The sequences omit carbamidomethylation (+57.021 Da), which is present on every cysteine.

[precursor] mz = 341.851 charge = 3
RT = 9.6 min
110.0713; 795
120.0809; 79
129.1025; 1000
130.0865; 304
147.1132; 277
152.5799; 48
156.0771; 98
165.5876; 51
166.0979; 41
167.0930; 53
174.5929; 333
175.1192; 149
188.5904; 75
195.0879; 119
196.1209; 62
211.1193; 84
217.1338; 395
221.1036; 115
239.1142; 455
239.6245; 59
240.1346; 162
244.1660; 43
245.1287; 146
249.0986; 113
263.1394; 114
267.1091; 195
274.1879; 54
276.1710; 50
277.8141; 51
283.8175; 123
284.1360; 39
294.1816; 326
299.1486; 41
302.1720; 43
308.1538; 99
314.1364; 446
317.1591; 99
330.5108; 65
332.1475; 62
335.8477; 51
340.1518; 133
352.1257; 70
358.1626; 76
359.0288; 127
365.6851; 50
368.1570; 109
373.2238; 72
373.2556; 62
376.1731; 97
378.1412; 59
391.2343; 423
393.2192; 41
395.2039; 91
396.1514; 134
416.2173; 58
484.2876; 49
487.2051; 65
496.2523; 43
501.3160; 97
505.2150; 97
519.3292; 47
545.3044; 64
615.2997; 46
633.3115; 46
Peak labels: y1 147.11, y2 294.18, y3 391.23, y3^2 196.12, y4 519.33, y6^2 393.22, b2 239.11, b3 376.17, b3^2 188.59, b4 505.22, b5 633.31, b5^2 317.16, b6^2 365.69, y1-H2O 129.10, y1-NH3 130.09, y2-H2O 276.17, y3-H2O 373.22, y4-H2O 501.32, b2-H2O 221.10, b3-H2O 358.16, b4-H2O 487.21, b5-H2O 615.30, b5-H2O^2 308.15, a2 211.12, precursor-H2O^3 335.85, PF-CO internal 217.13, PF internal 245.13, HE-H2O internal 249.10, HE internal 267.11, THE internal 368.16, HEK internal 395.20, THEK internal 496.25, Imm-H 110.07, Imm-F 120.08
Possible sequences:
1. HTHEKPFK, secure
PTMs: none
Chemical formula: C47H70N14O12
Observed mass: 1022.531 Da

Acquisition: Sample species: Homo sapiens. Conditions of this sample: clinical group: histologically normal; time: adult; material: retina; extract: SDS-PAGE gel protein fractionation; method: gel fractionation, LTQ Orbitrap Elite; fraction: 06. MS2 fragmentation method: HCD.